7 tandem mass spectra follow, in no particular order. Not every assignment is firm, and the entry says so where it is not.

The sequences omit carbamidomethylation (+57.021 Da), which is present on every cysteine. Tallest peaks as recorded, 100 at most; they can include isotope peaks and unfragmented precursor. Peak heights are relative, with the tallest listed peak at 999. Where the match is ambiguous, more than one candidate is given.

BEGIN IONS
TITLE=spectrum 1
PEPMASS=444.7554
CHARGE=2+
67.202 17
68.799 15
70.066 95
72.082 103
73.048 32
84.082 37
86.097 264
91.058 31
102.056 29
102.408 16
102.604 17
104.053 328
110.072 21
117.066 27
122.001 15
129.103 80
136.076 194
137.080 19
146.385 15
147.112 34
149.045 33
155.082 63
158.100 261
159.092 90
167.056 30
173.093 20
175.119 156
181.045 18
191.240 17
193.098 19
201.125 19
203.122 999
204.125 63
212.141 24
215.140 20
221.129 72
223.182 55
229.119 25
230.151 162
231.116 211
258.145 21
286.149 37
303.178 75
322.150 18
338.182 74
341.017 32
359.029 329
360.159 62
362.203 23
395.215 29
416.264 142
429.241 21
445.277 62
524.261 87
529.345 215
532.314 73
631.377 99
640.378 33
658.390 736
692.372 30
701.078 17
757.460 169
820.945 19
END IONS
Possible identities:
1. MVEIIQR	90%
Precursor error: +7.2 ppm
Organism: Verticillium dahliae
Matched peaks: immonium V (72.082), immonium L/I (86.097), immonium E (102.056), immonium M (104.053), y1 (175.119), internal VE-CO (201.125), a2 (203.122), a2 M+1 (204.125), internal VE (229.119), b2 (231.116), y2-NH3 (286.149), y2 (303.178), b3 (360.159), y3 (416.264), y4 (529.345), y5-H2O (640.378), y5 (658.390), y6 (757.460)

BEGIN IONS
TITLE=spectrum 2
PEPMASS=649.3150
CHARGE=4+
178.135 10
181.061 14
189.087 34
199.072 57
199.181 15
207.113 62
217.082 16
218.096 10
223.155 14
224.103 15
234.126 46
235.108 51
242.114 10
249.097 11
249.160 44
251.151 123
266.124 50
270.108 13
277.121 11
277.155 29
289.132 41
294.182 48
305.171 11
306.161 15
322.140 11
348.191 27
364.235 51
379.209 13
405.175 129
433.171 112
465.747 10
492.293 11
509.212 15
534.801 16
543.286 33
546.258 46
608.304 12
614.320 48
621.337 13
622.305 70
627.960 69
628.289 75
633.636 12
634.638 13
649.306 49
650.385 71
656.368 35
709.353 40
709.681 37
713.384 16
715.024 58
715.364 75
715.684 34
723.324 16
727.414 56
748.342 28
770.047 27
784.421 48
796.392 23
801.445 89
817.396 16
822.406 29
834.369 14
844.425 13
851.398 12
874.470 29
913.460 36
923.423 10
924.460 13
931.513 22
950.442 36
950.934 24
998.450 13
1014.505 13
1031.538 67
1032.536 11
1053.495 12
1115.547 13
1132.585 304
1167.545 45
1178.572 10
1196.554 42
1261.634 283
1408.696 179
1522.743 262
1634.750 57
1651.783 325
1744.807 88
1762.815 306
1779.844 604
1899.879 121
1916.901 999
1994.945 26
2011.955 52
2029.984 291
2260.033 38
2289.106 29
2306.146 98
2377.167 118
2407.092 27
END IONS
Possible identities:
1. ESAYLLHQENFETTEAVWNRR isolated at M+1	99%
Matched peaks: a2 (189.087), b2-H2O (199.072), internal AY-CO (207.113), b2 (217.082), internal LH-CO (223.155), internal AY (235.108), internal YL-CO (249.160), internal LH (251.151), internal HQ (266.124), b3-H2O (270.108), internal FE (277.121), internal YL (277.155), internal SAY (322.140), internal AYL (348.191), internal LLH (364.235), internal LHQ (379.209), b4-H2O (433.171), y7 2+ (465.747), internal LLHQ (492.293), internal HQEN (509.212), b5-H2O (546.258), y4-NH3 (614.320), y5-NH3 (713.384), y17 3+ (715.024), y17 3+ M+1 (715.364), y6-NH3 (784.421), b7-H2O (796.392), y6 (801.445), y13-H2O 2+ (817.396), y7-NH3 (913.460), b16-H2O 2+ (923.423), b8-H2O (924.460), y15-NH3 2+ (950.442), y8-NH3 (1014.505), y8 (1031.538), y8 M+1 (1032.536), b9-H2O (1053.495), y9 (1132.585), b10-H2O (1167.545), y10 (1261.634), y11 (1408.696), y12 (1522.743), y13-NH3 (1634.750), y13 (1651.783), y14-NH3 (1762.815), y14 (1779.844), y15-NH3 (1899.879), y15 (1916.901), y16 (2029.984), y18-NH3 (2289.106), y18 (2306.146), y19 (2377.167)

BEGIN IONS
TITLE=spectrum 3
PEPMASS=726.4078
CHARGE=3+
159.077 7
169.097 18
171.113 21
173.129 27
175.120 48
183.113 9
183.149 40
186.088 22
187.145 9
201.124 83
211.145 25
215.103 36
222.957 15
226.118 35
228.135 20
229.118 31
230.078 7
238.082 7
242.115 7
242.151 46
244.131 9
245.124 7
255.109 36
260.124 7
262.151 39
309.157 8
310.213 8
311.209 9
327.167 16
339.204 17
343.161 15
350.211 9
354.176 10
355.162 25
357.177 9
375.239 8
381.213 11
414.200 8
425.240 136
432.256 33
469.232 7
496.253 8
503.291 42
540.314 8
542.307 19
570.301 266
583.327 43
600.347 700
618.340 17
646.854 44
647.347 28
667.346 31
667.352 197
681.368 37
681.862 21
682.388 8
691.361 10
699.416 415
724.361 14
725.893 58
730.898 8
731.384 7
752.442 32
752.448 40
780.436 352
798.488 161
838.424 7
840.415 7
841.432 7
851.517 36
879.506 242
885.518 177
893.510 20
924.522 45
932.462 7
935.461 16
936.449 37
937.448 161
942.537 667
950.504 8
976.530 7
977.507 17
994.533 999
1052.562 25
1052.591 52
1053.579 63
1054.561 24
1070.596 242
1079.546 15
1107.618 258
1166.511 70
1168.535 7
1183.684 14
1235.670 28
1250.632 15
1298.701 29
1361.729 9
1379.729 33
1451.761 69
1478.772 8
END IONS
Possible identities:
1. RPSTGAPIVDIQGSVVPAGISR	99%
Precursor error: +2.4 ppm
Matched peaks: internal TG (159.077), internal AP (169.097), internal GI (171.113), internal IS-CO (173.129), y1 (175.120), internal IS-H2O (183.113), internal PI-CO (183.149), internal QG (186.088), internal IS (201.124), internal PI (211.145), internal VD (215.103), internal GAP (226.118), internal DI (229.118), internal IQ (242.151), internal GSV (244.131), y2-NH3 (245.124), y2 (262.151), internal PIV (310.213), internal TGAP (327.167), internal GAPI (339.204), internal PSTG (343.161), y7 2+ (350.211), internal DIQ (357.177), y3 (375.239), internal DIQG (414.200), internal PIVD (425.240), y4 (432.256), y5 (503.291), a6 (542.307), b6 (570.301), y6 (600.347), b12 2+ (618.340), b13 2+ (646.854), b7 (667.352), b14-H2O 2+ (681.368), y7-NH3 (682.388), y7 (699.416), b15-H2O 2+ (730.898), b15-NH3 2+ (731.384), a8 (752.442), b8 (780.436), y8 (798.488), a9 (851.517), b9 (879.506), y9 (885.518), y10-H2O (924.522), y10 (942.537), b10-H2O (976.530), b10-NH3 (977.507), b10 (994.533), y11-H2O (1052.591), y11-NH3 (1053.579), y11 (1070.596), b11 (1107.618), y12 (1183.684), b12 (1235.670), y13 (1298.701), b14-H2O (1361.729), b14 (1379.729)

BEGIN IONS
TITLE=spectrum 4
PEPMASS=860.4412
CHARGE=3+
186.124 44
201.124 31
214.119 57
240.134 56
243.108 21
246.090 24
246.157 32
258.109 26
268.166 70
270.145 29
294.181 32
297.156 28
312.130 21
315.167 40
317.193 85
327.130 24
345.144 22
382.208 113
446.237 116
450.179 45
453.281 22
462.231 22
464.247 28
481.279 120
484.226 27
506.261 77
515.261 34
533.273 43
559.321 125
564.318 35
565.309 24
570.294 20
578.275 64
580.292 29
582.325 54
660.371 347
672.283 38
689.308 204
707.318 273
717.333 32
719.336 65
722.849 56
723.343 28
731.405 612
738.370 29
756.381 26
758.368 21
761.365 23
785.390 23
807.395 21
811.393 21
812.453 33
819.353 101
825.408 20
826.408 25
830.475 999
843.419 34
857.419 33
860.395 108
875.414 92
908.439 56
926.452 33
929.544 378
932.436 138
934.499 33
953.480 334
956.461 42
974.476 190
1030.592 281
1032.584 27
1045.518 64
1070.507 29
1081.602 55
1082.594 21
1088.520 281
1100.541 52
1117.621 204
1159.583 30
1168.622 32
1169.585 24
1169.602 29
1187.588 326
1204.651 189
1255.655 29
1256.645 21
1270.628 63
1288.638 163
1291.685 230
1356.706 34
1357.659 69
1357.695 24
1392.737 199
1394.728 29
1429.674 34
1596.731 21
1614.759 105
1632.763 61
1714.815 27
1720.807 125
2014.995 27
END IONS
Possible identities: no confident match

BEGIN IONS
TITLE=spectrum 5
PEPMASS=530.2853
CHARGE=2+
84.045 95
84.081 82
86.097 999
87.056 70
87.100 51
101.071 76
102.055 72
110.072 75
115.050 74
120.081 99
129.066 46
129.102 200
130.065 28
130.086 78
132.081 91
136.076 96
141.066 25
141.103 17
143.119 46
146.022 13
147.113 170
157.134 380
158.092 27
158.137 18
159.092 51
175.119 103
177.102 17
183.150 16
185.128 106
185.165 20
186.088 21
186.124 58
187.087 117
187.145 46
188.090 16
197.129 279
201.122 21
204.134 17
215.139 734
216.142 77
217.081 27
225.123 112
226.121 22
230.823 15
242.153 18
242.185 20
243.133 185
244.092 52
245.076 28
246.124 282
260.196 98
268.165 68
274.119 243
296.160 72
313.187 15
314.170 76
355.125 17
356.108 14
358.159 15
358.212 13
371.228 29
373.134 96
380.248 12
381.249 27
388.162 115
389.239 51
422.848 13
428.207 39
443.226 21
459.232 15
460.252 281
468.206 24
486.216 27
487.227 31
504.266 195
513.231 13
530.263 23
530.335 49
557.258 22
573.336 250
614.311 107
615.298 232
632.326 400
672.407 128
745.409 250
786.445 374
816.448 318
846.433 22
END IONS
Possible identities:
1. SWNVLPSTR	95%
Precursor error: +4.9 ppm
Organism: Verticillium dahliae
Matched peaks: immonium L/I (86.097), immonium N (87.056), immonium L/I M+1 (87.100), y1-NH3 (158.092), immonium W (159.092), y1 (175.119), a2 (246.124), b2 (274.119), b3 (388.162), y4-NH3 (443.226), a4 (459.232), y4 (460.252), b4 (487.227), y5 (573.336), y6 (672.407), y7 (786.445)

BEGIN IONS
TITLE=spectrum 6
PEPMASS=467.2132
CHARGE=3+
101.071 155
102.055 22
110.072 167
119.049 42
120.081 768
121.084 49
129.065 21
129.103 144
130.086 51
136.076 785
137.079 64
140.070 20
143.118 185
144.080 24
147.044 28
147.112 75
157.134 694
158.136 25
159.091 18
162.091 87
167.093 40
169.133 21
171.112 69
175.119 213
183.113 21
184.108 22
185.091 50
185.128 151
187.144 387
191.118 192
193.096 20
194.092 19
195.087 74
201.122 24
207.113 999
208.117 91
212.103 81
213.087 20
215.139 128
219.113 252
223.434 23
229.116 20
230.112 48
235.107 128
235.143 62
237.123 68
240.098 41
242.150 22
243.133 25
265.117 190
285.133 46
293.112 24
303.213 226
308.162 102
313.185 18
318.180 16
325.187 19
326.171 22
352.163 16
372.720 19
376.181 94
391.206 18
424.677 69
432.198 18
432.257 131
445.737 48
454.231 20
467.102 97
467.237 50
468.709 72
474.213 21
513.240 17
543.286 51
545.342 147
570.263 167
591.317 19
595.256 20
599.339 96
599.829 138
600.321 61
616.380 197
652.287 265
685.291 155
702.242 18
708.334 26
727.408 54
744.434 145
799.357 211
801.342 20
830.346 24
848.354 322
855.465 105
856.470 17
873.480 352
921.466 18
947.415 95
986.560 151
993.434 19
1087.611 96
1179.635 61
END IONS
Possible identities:
1. SFFAVYDGHGGDK	98%
Precursor error: -1.9 ppm
Matched peaks: immonium H (110.072), immonium F (120.081), immonium F M+1 (121.084), y1-H2O (129.103), y1-NH3 (130.086), immonium Y (136.076), immonium Y M+1 (137.079), y1 (147.112), a2 (207.113), a2 M+1 (208.117), b2 (235.107), internal FAV (318.180), y4 (376.181), y8 2+ (424.677), y9 2+ (474.213), y5 (513.240), y6 (570.263), y7 (685.291), y8-H2O (830.346), y8 (848.354), y9 (947.415)

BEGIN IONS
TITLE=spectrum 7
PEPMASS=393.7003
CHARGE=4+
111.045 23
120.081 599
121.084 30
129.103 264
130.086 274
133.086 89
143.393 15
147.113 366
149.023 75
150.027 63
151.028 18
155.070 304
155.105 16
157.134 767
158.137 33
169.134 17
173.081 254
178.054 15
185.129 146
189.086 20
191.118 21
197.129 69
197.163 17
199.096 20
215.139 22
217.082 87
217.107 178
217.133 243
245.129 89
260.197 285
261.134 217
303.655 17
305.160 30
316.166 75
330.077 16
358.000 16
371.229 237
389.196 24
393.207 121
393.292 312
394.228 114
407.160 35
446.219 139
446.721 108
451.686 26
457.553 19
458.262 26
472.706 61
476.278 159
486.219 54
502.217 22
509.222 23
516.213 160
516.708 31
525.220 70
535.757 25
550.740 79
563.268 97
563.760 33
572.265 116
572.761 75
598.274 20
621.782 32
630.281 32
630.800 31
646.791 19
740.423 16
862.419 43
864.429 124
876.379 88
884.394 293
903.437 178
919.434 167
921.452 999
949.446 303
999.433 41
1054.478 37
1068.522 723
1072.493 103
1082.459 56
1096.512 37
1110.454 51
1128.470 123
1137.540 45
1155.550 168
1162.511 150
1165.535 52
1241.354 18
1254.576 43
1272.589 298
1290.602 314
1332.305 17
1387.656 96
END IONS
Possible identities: unassigned

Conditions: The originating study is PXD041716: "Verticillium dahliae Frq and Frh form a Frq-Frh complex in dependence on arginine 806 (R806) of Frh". In terms of species, the sample is from Verticillium dahliae JR2. The study tests whether the clock proteins Frq and Frh of the plant pathogenic fungus Verticillium dahliae form a complex, and whether this depends on arginine 806 of Frh. GFP pull-downs from strains expressing Frh-GFP or Frh(R806H)-GFP were compared with a wild-type control carrying free GFP, in three biological replicates. enzyme=trypsin. The peptides were measured on Q Exactive HF. Peaks come from MaxQuant's processed lists, in which most multiply charged fragments are given as 1+.